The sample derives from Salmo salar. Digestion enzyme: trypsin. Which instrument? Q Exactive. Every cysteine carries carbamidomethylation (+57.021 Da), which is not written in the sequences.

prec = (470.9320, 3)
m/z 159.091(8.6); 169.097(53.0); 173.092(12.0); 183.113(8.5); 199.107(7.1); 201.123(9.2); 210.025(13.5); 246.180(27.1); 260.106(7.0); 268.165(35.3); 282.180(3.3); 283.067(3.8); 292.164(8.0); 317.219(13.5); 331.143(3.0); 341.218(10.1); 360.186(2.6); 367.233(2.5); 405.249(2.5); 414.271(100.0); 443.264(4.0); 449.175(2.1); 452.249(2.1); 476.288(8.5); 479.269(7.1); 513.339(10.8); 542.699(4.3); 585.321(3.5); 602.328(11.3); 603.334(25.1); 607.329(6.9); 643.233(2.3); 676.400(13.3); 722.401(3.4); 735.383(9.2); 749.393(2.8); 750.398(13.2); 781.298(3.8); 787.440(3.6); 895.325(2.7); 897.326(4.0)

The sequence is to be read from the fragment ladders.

Given a precursor m/z of 470.9320 and a charge of 3+, the neutral mass equals 1409.774 Da.

y series, C-terminal end first, starting from the mass of water plus a proton (19.018):
y2 246.180: +227.162 = possibly K + V
y3 317.219: +71.039 = A
y4 414.271: +97.052 = P
y5 513.339: +99.068 = V
y6 676.400: +163.061 = Y
Gap between the last y ion and the whole peptide (MH+): 734.38 = a gap (residues unknown)

In the b series, reading runs from the N-terminus and begins at a proton (1.007):
b2 292.164: +291.157 = possibly K + Y
b3 405.249: +113.085 = L/I
b4 476.288: +71.039 = A
b5 607.329: +131.041 = M
b6 735.383: +128.054 = Q

These singly charged ions give only part of the sequence: [291.157 Da]LAMQYVPA[227.162 Da]. Read L as L or I.

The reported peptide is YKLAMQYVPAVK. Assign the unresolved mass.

Gap 291.157 -> YK (291.158)
Gap 227.162 -> VK (227.163)
The peptide's calculated mass is 1409.774 Da.

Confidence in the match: 0.99
What each peak is:
246.180  y2
317.219  y3
414.271  y4
513.339  y5
676.400  y6
292.164  b2
405.249  b3
476.288  b4
607.329  b5
735.383  b6
787.440  y7-NH3
169.097  internal PA
260.106  internal MQ
268.165  internal VPA
331.143  internal AMQ
367.233  internal VPAV